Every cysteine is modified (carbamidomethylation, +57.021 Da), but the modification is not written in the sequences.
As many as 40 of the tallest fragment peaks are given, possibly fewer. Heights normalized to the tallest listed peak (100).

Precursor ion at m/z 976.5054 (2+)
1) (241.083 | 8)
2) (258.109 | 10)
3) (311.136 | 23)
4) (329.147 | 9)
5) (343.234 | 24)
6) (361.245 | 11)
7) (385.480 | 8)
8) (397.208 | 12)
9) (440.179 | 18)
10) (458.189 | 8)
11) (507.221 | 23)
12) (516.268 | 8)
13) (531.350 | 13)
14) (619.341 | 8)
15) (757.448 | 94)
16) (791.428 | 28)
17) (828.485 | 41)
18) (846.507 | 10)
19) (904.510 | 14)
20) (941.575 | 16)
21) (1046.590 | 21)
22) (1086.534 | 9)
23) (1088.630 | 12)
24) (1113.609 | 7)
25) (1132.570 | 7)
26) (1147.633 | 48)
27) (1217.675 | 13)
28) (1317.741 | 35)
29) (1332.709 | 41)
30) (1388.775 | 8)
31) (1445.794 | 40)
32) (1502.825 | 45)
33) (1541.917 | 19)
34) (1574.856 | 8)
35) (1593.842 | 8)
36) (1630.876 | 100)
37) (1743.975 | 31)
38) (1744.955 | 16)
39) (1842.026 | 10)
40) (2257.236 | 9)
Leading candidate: SSANFIDEFLAPEGIITK (firm, 99%)
Mods: none | Calculated mass: 1950.9939 Da | Error: +1.2 ppm | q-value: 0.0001 | Stretches of unproven order: S1-F5, P12-E13, G14-I15, I16-K18
Ions assigned: y(3)-H2O 343.234, y(3) 361.245, internal PEGI 397.208, b(5) 507.221, y(5) 531.350, y(7) 757.448, y(8) 828.485, y(9) 941.575, y(10) 1088.630, y(11) 1217.675, y(12) 1332.709, y(13) 1445.794, y(14)-H2O 1574.856
Likely co-fragmented peptide: EAQELTTDVVVIGAGGAGLTAAITAASEGKK [z=3] - b(3) 329.147, b(4) 458.189, y(6) 619.341, y(8) 791.428, y(9) 904.510, y(11) 1046.590, b(10) 1086.534, y(12) 1147.633, y(14) 1317.741, y(15) 1388.775, y(17) 1502.825, y(19) 1630.876, y(25) 2257.236

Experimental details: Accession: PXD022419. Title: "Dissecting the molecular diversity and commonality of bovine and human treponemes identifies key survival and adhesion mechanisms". Sample details: organism: Treponema phagedenis; material: cell pellet. The peptides result from digestion with trypsin. What were the spectra measured on? Q Exactive.